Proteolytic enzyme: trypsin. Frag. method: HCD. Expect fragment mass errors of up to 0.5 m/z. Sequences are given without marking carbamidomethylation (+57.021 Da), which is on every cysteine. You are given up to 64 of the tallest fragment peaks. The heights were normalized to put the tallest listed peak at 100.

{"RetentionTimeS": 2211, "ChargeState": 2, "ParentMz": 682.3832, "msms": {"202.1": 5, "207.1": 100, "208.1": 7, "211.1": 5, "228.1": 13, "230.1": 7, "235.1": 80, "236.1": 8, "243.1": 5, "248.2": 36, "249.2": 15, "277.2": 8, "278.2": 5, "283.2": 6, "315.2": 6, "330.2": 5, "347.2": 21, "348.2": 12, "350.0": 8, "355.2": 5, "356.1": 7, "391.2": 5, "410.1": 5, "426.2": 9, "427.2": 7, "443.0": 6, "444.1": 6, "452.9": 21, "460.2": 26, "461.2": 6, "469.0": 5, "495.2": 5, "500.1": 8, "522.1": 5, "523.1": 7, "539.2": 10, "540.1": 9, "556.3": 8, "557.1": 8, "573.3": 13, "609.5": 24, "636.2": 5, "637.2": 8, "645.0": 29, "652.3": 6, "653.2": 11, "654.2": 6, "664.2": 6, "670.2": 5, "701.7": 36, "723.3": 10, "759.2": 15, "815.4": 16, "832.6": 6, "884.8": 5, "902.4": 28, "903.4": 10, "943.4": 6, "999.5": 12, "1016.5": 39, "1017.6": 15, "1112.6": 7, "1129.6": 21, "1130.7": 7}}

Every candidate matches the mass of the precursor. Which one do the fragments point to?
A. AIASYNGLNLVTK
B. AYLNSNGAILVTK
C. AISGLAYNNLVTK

Candidate B, AYLNSNGAILVTK.

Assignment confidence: 99%
Ions assigned: 207.1 (a2) | 230.1 (y2-H2O) | 235.1 (b2) | 248.2 (y2) | 347.2 (y3) | 348.2 (b3) | 460.2 (y4) | 461.2 (y4 isotope) | 556.3 (y5-NH3 or y11-H2O²⁺) | 573.3 (y5) | 701.7 (y7) | 815.4 (y8) | 902.4 (y9) | 903.4 (y9 isotope) | 999.5 (b10-H2O or y10-NH3) | 1016.5 (y10) | 1017.6 (y10 isotope) | 1112.6 (y11-NH3) | 1129.6 (y11) | 1130.7 (y11 isotope)